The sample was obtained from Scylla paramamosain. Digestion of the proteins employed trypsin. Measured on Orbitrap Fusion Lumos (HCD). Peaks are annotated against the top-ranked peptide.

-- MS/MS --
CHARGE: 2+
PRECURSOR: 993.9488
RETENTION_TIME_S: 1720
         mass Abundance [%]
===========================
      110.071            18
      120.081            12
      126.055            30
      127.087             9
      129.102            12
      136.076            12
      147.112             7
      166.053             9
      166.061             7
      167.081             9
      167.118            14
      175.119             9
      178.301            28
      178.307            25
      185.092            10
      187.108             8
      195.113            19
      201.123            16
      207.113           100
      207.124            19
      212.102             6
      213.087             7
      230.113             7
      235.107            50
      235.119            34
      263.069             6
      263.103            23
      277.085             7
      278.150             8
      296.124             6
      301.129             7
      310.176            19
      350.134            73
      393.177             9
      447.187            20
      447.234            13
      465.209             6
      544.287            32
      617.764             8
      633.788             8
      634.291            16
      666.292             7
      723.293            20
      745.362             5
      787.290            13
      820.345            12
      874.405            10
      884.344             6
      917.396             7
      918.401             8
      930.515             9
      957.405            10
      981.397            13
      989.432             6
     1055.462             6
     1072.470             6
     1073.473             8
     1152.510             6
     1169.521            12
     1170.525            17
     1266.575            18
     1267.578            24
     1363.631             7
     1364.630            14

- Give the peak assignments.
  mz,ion
110.071,immonium H
120.081,immonium F
129.102,y1-H2O
136.076,immonium Y
147.112,y1
207.113,a2
235.107,b2
310.176,y2
350.134,b3
447.234,y3
544.287,y4
745.362,y6
874.405,y7
989.432,y8
1072.470,y9-CH4SO
1073.473,y9-CH4SO iso1
1169.521,y10-CH4SO
1170.525,y10-CH4SO iso1
1266.575,y11-CH4SO
1267.578,y11-CH4SO iso1
1363.631,y12-CH4SO

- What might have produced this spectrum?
  SFDIPPPPM[+15.9949]DESNPHYK [0.99]

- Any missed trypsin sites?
  No missed cleavages.

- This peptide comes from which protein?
  Phosphoglycerate mutase (O3P69_017993, A0AAW0TIS7), residues 178 to 194.